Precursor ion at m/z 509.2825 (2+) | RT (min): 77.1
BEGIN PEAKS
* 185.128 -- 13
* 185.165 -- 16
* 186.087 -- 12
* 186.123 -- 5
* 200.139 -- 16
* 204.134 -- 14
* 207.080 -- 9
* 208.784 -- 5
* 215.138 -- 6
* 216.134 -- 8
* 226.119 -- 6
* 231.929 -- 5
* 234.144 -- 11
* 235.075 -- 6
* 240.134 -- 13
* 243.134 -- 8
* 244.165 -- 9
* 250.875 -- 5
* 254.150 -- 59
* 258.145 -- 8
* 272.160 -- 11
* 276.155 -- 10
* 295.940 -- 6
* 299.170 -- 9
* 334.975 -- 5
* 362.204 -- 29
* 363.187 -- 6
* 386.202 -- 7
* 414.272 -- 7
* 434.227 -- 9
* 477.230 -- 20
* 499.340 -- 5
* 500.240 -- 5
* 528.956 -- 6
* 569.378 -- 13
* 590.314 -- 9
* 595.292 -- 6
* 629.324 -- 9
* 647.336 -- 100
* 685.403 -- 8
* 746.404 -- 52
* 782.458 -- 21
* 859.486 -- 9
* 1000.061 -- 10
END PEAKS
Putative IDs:
* ASLVGLN[Deamidated]GTGK	0.98
Mods: deamidation on N7
Precursor mass error: +0.2 ppm
Matched intensity: 54%
Bond coverage: 7 of 10
Protein: ABC transporter, ATP-binding protein (CT0375, Q8KFF2)
Observed mass: 1016.550 Da
Residues whose order the peaks leave open: A1-S2, G8-T9, G10-K11
Annotated peaks: y7 647.336, b3-H2O 254.150, y8 746.404, y4 362.204, y5 477.230, y2 204.134, b3 272.160, y7-H2O 629.324, a3 244.165, y6 590.314, y9 859.486, y2-H2O 186.123

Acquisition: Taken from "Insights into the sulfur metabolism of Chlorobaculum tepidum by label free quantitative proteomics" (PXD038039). Sample from Chlorobaculum tepidum TLS. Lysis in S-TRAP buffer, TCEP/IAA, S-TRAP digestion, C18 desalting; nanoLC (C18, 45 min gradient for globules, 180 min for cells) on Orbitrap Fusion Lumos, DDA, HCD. Sample conditions: material: whole cell lysate; time: 20 hours post incubation. The proteins underwent trypsin digestion. Which fragmentation method? HCD.